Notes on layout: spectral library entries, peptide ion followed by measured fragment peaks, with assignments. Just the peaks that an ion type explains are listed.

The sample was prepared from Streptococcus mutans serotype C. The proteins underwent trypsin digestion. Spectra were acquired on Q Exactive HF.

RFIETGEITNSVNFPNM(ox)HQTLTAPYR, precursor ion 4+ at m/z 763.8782
435.231|21(y3)  506.270|9(y4)  607.315|17(y5)  647.350|5(b5)  704.367|14(b6)  722.852|34(y12^2)
805.410|14(a7)  821.443|22(y7)  833.412|100(b7)  853.401|14(y14^2)  918.494|11(a8)  946.496|35(b8)
949.512|17(y8)  1029.522|9(b9-18)  1043.495|11(b18-18^2)  1047.537|15(b9)  1086.576|16(y9)  1230.605|12(b11-18)
1380.699|20(y12-64)  1426.674|10(y12-18)  1444.674|16(y12)
Conf.: 99%

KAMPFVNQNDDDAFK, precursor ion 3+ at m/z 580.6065
120.081|95(immonium F)  129.102|79(y1-18)  130.086|20(y1-17)  147.113|39(y1)  200.140|8(b2)  217.133|36(int. PF-28)
243.108|6(int. NQ)  245.129|49(int. PF)  276.170|5(y2-18)  294.181|38(y2)  302.098|8(int. DDA)  313.169|30(b3-18)
314.151|6(b3-17)  331.179|51(b3)  344.197|21(int. PFV)  365.219|28(y3)  376.170|9(int. MPF)  428.232|22(b4)
458.242|6(int. PFVN)  480.245|25(y4)  547.307|8(a5)  575.300|100(b5)  595.272|22(y5)  710.295|40(y6)
807.321|6(y7-17)  824.343|53(y7)  935.371|27(y8-17)  952.400|8(y8)  1049.412|18(y9-17)  1066.434|18(y9)
Conf.: 99%